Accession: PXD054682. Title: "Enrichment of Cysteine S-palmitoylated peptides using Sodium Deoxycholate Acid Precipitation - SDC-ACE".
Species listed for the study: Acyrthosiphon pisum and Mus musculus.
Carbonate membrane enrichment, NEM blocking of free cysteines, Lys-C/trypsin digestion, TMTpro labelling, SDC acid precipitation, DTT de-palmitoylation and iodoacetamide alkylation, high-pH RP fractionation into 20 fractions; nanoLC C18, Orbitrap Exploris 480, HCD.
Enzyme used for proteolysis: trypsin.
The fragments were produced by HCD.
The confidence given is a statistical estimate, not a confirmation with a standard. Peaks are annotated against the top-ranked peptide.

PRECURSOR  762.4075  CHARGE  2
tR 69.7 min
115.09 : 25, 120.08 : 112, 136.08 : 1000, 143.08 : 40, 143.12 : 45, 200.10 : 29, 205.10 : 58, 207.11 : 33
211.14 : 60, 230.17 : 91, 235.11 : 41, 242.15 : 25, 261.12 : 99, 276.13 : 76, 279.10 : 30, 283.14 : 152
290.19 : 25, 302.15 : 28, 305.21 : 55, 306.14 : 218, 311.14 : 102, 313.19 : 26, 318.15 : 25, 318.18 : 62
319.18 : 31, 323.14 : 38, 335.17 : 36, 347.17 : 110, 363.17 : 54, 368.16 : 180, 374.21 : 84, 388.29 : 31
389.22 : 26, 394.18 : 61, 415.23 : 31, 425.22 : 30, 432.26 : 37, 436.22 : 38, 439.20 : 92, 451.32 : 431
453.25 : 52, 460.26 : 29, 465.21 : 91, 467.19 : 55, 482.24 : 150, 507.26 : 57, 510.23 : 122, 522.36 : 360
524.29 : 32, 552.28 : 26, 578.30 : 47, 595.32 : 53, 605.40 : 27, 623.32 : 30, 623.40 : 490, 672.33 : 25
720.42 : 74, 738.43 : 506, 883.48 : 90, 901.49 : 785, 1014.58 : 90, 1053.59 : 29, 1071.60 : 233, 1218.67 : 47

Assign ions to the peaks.
451.32,y1+ +K[TMTpro]
522.36,y2+ +A
623.40,y3+ +T
738.43,y4+ +D
901.49,y5+ +Y
1014.58,y6+ +I
1071.60,y7+ +G
1218.67,y8+ +F
143.08,b2+ +AA
306.14,b3+ +Y
510.23,b5+ +FG
623.32,b6+ +I
605.40,y3-H2O+
720.42,y4-H2O+
883.48,y5-H2O+
1053.59,y7-H2O+
115.09,a2+
482.24,a5+
595.32,a6+
205.10,FG internal
207.11,AY-CO internal
235.11,AY internal
279.10,YD internal
283.14,YF-CO internal
311.14,YF internal
318.18,FGI internal
368.16,YFG internal
439.20,AYFG internal
120.08,imm. F
136.08,imm. Y
305.21,cleaved tag

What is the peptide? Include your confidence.
AAYFGIYDTAK[TMTpro]
Confidence: high

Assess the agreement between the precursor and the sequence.
Using the theoretical m/z of 762.4069, one obtains an error of +0.8 ppm.